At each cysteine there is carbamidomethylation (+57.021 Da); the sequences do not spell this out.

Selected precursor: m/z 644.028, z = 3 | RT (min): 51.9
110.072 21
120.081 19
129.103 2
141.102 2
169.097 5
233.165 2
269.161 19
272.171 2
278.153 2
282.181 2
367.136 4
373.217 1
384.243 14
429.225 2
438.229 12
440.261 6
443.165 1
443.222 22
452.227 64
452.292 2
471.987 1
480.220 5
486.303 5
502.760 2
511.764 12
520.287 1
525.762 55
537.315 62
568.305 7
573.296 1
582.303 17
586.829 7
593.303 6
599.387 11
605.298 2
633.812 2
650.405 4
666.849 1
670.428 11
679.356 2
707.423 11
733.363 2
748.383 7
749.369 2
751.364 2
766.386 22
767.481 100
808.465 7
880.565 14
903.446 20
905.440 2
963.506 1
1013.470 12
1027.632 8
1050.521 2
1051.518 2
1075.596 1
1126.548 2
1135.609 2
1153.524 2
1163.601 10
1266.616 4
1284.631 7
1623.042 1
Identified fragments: y2 272.171, y3 373.217, y4 486.303, y5 599.387, y6 670.428, y7 767.481, y7^2 384.243, y8 880.565, y9 1027.632, b5 679.356, b6 766.386, b7 903.446, b7^2 452.227, b8 1050.521, b8^2 525.762, b9 1163.601, b9^2 582.303, b6-H2O 748.383, b6-NH3 749.369, b7-H2O^2 443.222, b9-H2O^2 573.296, a9 1135.609, internal PA-CO 141.102, internal PA 169.097, internal LPA 282.181, immonium H 110.072, immonium F 120.081
Candidate peptides:
- RPYYVSHFLPALLTPR, 0.99
Chemical formula: C93H140N24O21
Taxon: Homo sapiens
Observed mass: 1929.062 Da

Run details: Source species: Homo sapiens. Proteins were subjected to digestion with trypsin. The method of fragmentation was HCD.